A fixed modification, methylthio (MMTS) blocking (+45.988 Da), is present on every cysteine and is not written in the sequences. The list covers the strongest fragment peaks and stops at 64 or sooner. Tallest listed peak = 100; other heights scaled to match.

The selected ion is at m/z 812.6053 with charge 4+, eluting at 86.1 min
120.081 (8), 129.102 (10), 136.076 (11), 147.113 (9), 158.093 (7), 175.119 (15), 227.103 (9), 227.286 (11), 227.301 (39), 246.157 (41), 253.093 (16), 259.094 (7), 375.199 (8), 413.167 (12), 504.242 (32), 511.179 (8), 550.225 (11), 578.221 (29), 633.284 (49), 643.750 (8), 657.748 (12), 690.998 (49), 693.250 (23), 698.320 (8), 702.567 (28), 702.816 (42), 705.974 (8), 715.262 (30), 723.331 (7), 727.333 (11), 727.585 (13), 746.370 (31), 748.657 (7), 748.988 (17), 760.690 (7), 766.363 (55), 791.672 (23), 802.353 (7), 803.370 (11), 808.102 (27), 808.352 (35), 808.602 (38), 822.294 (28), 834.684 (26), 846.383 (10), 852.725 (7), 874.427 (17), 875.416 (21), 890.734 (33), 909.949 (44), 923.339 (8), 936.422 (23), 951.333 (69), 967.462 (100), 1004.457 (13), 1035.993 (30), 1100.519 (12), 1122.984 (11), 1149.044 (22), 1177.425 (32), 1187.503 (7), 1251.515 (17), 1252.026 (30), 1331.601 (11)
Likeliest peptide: [-17.0265]-QDDVHDEEPEHDAFRLPTEEELEEEAR
Posterior probability: 0.99
Also possible: none close
Modified residues: cyclisation to pyroglutamate on the N-terminus
Chemical formula: C136H199N37O56
Explained intensity: 82%
Order not shown by the fragments: Q1-D3, F14-L16, P17-E19
Labelled peaks:
  120.081 F immonium
  158.093 y1-NH3
  175.119 y1
  227.103 internal-EP
  246.157 y2
  253.093 internal-HD
  259.094 internal-EE
  375.199 y3
  504.242 y4
  511.179 internal-HDEE
  550.225 a5
  578.221 b5
  633.284 y5
  657.748 b11 2+
  690.998 y17 3+
  693.250 b6
  715.262 b12 2+
  727.333 y24 4+
  727.585 y24 4+ 13C
  746.370 y6
  748.657 b19 3+
  748.988 b19 3+ 13C
  766.363 y19 3+
  791.672 b20 3+
  808.102 p-H2O 4+
  808.352 p-NH3 4+
  808.602 p-NH3 4+ 13C
  822.294 b7
  834.684 b21 3+
  874.427 y14 2+
  875.416 y7
  890.734 y22 3+
  909.949 y15 2+
  923.339 a8
  936.422 y23 3+
  951.333 b8
  967.462 y16 2+
  1004.457 y8
  1035.993 y17 2+
  1100.519 y18 2+
  1149.044 y19 2+
  1177.425 b10
  1251.515 b21 2+
  1252.026 b21 2+ 13C
  1331.601 y11

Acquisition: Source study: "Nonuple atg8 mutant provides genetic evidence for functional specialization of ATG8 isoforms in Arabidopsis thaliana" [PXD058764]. Sample source (organism): Arabidopsis thaliana. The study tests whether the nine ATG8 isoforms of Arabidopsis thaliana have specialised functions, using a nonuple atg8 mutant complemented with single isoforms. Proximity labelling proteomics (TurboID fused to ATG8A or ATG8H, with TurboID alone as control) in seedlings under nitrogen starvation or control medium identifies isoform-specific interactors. Sample details: strain: Col-0; material: seedlings, 7-day-old; extract: streptavidin pull-down of biotinylated proteins, on-bead trypsin digest. Protein cleavage by trypsin. Run on Orbitrap Exploris 480, fragmented with HCD.